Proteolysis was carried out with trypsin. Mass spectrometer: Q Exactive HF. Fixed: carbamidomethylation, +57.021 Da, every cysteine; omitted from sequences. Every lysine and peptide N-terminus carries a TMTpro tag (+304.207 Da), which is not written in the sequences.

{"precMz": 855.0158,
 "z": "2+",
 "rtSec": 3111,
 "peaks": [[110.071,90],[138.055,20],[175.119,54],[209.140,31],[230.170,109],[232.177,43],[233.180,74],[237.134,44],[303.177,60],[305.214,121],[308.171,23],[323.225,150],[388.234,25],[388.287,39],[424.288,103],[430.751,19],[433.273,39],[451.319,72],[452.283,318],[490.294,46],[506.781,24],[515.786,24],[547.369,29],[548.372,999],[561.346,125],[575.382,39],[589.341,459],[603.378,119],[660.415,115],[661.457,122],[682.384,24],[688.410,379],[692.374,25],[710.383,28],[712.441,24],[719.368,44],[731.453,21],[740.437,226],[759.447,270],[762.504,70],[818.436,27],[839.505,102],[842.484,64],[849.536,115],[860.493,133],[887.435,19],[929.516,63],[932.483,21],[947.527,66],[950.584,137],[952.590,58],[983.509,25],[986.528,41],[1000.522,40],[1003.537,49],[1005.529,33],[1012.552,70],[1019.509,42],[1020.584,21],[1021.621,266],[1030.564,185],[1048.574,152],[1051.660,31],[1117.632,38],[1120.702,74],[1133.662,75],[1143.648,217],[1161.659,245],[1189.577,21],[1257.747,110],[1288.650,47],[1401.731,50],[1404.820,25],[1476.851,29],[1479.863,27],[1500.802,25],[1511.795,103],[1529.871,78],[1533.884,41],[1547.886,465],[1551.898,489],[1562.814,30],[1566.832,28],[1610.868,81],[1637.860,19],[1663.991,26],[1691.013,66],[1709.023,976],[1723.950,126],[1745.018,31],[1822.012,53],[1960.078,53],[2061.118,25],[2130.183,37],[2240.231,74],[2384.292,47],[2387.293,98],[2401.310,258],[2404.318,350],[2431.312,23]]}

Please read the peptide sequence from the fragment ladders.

From precursor m/z 855.0158 and charge 2+, the neutral mass comes to 1708.017 Da.

Take water plus a proton (19.018) as the start and read the y series from the C-terminus:
y1 451.319: +432.301 = K(+304.21)
y2 548.372: +97.053 = P
y3 661.457: +113.085 = L/I
y4 762.504: +101.047 = T
y5 849.536: +87.032 = S
y6 950.584: +101.048 = T
y7 1021.621: +71.037 = A
y9 1257.747: +236.126 = tentatively H + V, order unknown
Remainder from the last y ion to MH+: 451.28 = F with the terminal +304.21

The b series is read from the N-terminus and starts from a proton (1.007):
b1 452.283: +451.276 = F with the terminal +304.21
b2 589.341: +137.058 = H
b3 688.410: +99.069 = V
b4 759.447: +71.037 = A
b5 860.493: +101.046 = T
b6 947.527: +87.034 = S
b7 1048.574: +101.047 = T
b8 1161.659: +113.085 = L/I
From the final b ion to the whole peptide (MH+ minus water): 529.35 = tentatively K(+304.21) + P, order unknown

matched_peptide = FHVATSTLPK; calculated_mass = 1708.017 Da. Caveat: nothing in these steps tells L from I.

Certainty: 99%
Ions assigned:
- imm(H), 110.071
- int(HV-CO), 209.140
- int(HV), 237.134
- tag ion, 305.214
- int(HVA), 308.171
- a1, 424.288
- b5^2+, 430.751
- y1, 451.319
- b1, 452.283
- b7-H2O^2+, 515.786
- y2, 548.372
- a2, 561.346
- b2, 589.341
- a3, 660.415
- y3, 661.457
- b3, 688.410
- a4, 731.453
- b4, 759.447
- y4, 762.504
- b5-H2O, 842.484
- y5, 849.536
- b5, 860.493
- b6-H2O, 929.516
- b6, 947.527
- y6, 950.584
- a7, 1020.584
- y7, 1021.621
- b7-H2O, 1030.564
- b7, 1048.574
- a8, 1133.662
- b8-H2O, 1143.648
- b8, 1161.659
- y9, 1257.747
- precursor, 1709.023